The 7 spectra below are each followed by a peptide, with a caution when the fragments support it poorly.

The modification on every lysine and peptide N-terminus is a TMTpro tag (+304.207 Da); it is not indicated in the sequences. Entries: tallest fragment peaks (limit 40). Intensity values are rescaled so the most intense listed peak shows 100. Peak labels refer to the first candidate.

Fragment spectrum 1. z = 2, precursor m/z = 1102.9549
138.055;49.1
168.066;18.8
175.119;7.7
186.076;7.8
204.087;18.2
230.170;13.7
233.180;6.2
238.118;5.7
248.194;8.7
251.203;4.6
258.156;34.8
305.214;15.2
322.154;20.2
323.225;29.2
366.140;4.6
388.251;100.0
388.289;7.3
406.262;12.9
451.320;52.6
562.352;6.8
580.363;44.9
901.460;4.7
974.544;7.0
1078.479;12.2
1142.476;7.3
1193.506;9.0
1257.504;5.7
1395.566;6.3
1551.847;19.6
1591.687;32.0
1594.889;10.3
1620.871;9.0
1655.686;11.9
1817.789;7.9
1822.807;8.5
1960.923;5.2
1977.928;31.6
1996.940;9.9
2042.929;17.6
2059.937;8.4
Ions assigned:
175.119  y1
258.156  y2-CH4SO
305.214  tag ion
322.154  y2
406.262  b1
901.460  b6-H3PO4
1142.476  y10-CH4SO
1257.504  y11-CH4SO
Assignment: TPVS[Phospho]DDAESTSM[Oxidation]FDM[Oxidation]R
Probability correct: 80%
Lower-ranked matches: T[Phospho]PVSDDAESTSM[Oxidation]FDM[Oxidation]R - 5%; another sequence or form - 15%
Species: Homo sapiens

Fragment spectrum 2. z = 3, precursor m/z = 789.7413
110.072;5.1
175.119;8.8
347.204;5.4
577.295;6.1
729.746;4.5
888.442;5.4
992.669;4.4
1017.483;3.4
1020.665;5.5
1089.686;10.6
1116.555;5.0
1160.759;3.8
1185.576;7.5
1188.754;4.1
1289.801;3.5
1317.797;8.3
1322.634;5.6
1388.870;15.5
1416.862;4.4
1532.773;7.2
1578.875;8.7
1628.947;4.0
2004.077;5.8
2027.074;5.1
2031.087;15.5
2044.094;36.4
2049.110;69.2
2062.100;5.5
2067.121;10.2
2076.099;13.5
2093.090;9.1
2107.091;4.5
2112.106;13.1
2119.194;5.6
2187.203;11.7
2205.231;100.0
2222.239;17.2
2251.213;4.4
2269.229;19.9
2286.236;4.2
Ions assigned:
110.072  H immonium
175.119  y1
347.204  y3
577.295  y5
888.442  y8-CH4SO
992.669  a6
1017.483  y9-CH4SO
1020.665  b6
1089.686  b7-H3PO4
1116.555  y10-CH4SO
1188.754  b8-H3PO4
1317.797  b9-H3PO4
1416.862  b10-H3PO4
Assignment: LVRPLHS[Phospho]VEVM[Oxidation]ETETAR
Probability correct: 90%
Modified residues: phosphorylation on S7 and oxidation on M11 | Mass error: +1.3 ppm | Share of listed intensity explained: 16% | Species: Homo sapiens

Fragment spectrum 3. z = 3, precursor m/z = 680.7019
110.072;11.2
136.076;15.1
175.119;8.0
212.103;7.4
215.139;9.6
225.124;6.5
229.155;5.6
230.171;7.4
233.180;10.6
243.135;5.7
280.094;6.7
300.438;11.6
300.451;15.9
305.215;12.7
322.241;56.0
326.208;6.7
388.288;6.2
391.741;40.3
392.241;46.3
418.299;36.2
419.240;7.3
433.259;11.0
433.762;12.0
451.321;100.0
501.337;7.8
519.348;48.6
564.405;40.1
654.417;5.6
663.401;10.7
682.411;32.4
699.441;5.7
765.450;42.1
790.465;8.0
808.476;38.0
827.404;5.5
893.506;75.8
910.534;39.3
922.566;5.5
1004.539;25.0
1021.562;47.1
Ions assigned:
136.076  Y immonium
215.139  LE-CO internal
225.124  LE-H2O internal
243.135  LE internal
305.215  tag ion
418.299  b1
451.321  y1
501.337  b2-H2O
519.348  b2
564.405  y2
654.417  a3
682.411  b3
765.450  b4-H3PO4
790.465  y4-H2O
808.476  y4
893.506  b5-H3PO4
1021.562  b6-H3PO4
Assignment: LTYT[Phospho]QQLEDLK
Probability correct: 99%
Modified residues: phosphorylation on T4 | Mass error: +0.1 ppm | Share of listed intensity explained: 59% | Species: Homo sapiens

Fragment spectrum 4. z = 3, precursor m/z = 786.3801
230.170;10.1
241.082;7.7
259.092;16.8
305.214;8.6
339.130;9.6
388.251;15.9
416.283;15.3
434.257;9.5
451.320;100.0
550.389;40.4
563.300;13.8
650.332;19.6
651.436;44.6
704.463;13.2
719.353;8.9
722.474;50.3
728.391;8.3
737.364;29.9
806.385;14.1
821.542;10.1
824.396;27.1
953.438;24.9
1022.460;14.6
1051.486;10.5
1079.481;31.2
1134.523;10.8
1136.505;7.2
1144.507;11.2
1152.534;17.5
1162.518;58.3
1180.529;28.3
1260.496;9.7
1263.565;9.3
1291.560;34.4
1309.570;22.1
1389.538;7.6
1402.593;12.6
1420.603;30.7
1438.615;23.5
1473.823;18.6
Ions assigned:
241.082  EE-H2O internal
259.092  EE internal
305.214  tag ion
434.257  b1
451.320  y1
550.389  y2
563.300  b2
650.332  b3
651.436  y3
704.463  y4-H2O
719.353  b4-H2O
722.474  y4
737.364  b4
806.385  b5-H2O
821.542  y5
824.396  b5
953.438  b6
1022.460  b7-H3PO4
1079.481  b8-H3PO4
1180.529  b9-H3PO4
1260.496  b9-H2O
1309.570  b10-H3PO4
1389.538  b10-H2O
1438.615  b11-H3PO4
Assignment: EESSSES[Phospho]GTEEVATVK
Probability correct: 90%
Lower-ranked matches: EESSSESGT[Phospho]EEVATVK - 10%
Modified residues: phosphorylation on S7 | Mass error: +0.2 ppm | Share of listed intensity explained: 67% | Species: Homo sapiens

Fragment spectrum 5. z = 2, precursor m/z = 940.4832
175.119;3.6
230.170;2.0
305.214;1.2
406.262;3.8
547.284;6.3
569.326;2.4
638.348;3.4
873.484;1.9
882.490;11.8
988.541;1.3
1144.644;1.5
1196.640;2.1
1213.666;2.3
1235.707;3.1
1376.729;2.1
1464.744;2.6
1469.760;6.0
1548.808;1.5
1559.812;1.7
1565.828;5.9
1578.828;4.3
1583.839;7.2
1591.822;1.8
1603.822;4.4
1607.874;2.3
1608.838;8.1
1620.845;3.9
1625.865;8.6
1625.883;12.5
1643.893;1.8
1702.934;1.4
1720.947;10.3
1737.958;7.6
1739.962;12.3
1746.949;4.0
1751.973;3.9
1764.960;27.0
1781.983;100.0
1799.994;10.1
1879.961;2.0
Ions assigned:
175.119  y1
305.214  tag ion
406.262  b1
547.284  y5
569.326  b2
638.348  b3-H3PO4
1144.644  y11
1213.666  y12-H3PO4
1235.707  b9-H3PO4
1376.729  y13-H3PO4
1607.874  b13-H3PO4
1879.961  parent
Assignment: TYS[Phospho]LGSALRPSTSR
Probability correct: 85%
Lower-ranked matches: another sequence or form - 15%
Modified residues: phosphorylation on S3 | Mass error: -0.4 ppm | Share of listed intensity explained: 11% | Species: Homo sapiens

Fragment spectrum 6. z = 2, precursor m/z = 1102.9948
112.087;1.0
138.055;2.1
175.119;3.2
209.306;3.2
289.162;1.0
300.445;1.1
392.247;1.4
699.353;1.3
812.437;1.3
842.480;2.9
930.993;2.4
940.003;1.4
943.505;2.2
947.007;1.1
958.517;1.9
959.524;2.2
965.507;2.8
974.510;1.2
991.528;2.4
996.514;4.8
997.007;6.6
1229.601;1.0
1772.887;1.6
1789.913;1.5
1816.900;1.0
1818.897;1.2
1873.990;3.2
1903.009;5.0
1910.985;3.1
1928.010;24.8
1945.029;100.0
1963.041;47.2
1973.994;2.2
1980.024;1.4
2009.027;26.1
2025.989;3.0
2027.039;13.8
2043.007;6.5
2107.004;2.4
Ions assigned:
112.087  R-NH3 immonium
175.119  y1
289.162  y2
392.247  b1
699.353  y6-CH4SO
812.437  y7-CH4SO
Assignment: SVS[Phospho]RGS[Phospho]YQLQAQM[Oxidation]NR
Probability correct: 20%
Lower-ranked matches: SVSRGS[Phospho]Y[Phospho]QLQAQM[Oxidation]NR - 20%; SVS[Phospho]RGSY[Phospho]QLQAQM[Oxidation]NR - 15%; another sequence or form - 45%

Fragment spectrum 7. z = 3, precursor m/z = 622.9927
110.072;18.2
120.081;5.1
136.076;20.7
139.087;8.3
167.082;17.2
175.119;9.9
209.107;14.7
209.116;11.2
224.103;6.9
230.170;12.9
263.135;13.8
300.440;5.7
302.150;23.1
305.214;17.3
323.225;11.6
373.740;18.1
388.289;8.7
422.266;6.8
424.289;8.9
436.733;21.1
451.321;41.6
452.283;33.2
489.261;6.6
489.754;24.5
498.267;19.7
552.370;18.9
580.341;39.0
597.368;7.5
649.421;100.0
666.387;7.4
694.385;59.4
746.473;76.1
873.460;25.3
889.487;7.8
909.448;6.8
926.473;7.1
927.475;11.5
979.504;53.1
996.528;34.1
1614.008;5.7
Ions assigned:
120.081  F immonium
136.076  Y immonium
305.214  tag ion
373.740  y4++
422.266  y5++
424.289  a1
451.321  y1
452.283  b1
552.370  y2
580.341  b2
649.421  y3
666.387  a3
694.385  b3
746.473  y4
926.473  b5-H3PO4
Assignment: FQNYS[Phospho]PPPTK
Probability correct: 99%
Modified residues: phosphorylation on S5 | Mass error: -0.6 ppm | Share of listed intensity explained: 54% | Species: Homo sapiens

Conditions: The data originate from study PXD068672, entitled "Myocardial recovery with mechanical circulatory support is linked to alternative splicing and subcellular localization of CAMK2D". The specimen is from Homo sapiens. Proteolysis: trypsin. Measured on Q Exactive HF-X. These are deconvoluted peaks, so an ion of higher charge, the precursor included, can appear at its 1+ m/z.